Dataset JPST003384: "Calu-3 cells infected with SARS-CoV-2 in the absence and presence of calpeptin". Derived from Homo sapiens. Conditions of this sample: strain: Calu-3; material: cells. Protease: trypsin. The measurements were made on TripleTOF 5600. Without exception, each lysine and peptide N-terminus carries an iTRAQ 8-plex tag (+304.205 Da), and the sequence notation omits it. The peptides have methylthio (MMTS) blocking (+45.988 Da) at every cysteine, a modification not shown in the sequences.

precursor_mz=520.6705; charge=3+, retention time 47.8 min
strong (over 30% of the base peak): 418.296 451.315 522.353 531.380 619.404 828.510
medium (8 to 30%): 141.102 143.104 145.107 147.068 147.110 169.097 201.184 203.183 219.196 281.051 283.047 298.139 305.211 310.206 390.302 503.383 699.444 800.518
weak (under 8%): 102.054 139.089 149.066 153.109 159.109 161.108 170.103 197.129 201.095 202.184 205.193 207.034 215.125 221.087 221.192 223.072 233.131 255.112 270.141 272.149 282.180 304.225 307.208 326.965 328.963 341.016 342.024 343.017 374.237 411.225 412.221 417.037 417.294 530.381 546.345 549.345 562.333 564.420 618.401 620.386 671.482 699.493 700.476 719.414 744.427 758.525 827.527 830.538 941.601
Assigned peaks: 451.315 is y1 +K, 522.353 is y2 +A, 619.404 is y3 +P, 310.206 is y3^2, 418.296 is b1 +L, 531.380 is b2 +L, 828.510 is b5 +PAE, 941.601 is b6 +L, 390.302 is a1, 503.383 is a2, 800.518 is a5, 141.102 is int PA-CO, 169.097 is int PA, 282.180 is int LPA, 298.139 is int PAE, 411.225 is int LPAE, 102.054 is imm E, 305.211 is intact tag
Putative IDs:
1. LLPAELPAK (almost certain, 99%)
Chemical formula: C59[13C]14H126N16[15N]2O18; Monoisotopic mass: 1558.9908 Da; Matched intensity: 63%; Cleavages seen: 6 of 8; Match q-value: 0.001; Measured neutral mass: 1558.990 Da